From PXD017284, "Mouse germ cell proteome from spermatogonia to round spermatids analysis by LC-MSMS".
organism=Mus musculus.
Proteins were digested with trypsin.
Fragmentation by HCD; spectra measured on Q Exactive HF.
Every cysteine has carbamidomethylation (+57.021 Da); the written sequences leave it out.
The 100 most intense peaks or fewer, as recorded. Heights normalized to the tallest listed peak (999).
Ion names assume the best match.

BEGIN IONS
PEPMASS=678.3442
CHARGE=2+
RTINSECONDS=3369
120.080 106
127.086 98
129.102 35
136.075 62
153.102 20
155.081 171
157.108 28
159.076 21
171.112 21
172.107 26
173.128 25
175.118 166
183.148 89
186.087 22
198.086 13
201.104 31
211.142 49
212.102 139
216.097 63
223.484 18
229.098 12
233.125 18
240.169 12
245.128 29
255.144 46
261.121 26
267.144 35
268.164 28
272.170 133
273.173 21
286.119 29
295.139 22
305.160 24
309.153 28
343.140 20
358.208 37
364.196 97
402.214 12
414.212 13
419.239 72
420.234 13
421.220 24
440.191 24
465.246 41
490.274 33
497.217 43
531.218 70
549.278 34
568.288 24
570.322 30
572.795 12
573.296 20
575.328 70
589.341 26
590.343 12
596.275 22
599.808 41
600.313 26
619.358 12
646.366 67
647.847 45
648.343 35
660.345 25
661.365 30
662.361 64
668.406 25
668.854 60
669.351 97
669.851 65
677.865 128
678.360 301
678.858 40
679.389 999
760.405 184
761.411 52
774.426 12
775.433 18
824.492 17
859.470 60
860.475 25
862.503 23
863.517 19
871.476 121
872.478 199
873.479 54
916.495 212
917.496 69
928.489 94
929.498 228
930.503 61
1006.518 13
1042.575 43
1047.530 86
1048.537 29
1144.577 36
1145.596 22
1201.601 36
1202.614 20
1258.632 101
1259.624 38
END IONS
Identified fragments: y1 = 175.12 | y2 = 272.17 | y3 = 419.24 | y5 = 575.33 | y6 = 646.37 | y7 = 760.41 | y8 = 859.47 | y9 = 916.50 | y10 = 1047.53 | y11 = 1144.58 | y11++ = 572.80 | y12 = 1201.60 | y13 = 1258.63 | b2 = 155.08 | b3 = 212.10 | b4 = 309.15 | b5 = 440.19 | b6 = 497.22 | b7 = 596.28 | y1-H2O = 157.11 | y2-NH3 = 255.14 | y3-NH3 = 402.21 | a2 = 127.09 | a7 = 568.29 | precursor-H2O++ = 669.35 | NA internal = 186.09 | PM-CO internal = 201.10 | PM internal = 229.10 | FP internal = 245.13 | GPM internal = 286.12 | GGPM internal = 343.14 | F immonium = 120.08 | y2 isotope = 273.17 | precursor-H2O++ isotope = 669.85 | y7 isotope = 761.41 | y8 isotope = 860.48 | y9 isotope = 917.50 | y10 isotope = 1048.54 | y12 isotope = 1202.61
Proposed sequence: PGGPMGVNAGVFPR, probability 0.99
Mods: none
Calculated monoisotopic mass: 1354.6816 Da
Precursor mass error: -5.7 ppm
Matched intensity: 39%
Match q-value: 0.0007
Species: Mus musculus
Measured neutral mass: 1354.674 Da